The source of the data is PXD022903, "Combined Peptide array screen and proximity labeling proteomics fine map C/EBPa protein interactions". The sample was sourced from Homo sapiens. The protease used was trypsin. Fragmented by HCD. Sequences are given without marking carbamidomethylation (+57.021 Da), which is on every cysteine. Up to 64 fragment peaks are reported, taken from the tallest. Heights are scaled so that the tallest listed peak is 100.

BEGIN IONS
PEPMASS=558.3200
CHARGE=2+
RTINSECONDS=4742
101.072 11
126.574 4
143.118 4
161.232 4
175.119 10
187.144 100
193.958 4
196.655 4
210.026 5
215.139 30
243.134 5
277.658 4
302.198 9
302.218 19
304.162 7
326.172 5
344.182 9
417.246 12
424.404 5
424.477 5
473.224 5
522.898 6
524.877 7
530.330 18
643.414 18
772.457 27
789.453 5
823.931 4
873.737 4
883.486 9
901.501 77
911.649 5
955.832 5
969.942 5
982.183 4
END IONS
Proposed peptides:
1) TLEEILLER - 0.99
Formula: C49H86N12O17
Calculated mass: 1114.6234 Da
Mass error: +1.8 ppm
Matched intensity: 73%
Bond coverage: 7 of 8
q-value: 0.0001
Taxon: Homo sapiens
Observed mass: 1114.625 Da
Residues the ladder does not order: T1-L2
Fragment matches:
175.119	y1+
304.162	y2+
417.246	y3+
530.330	y4+
643.414	y5+
772.457	y6+
901.501	y7+
215.139	b2+
344.182	b3+
473.224	b4+
883.486	y7-H2O+
326.172	b3-H2O+
187.144	a2+
243.134	LE internal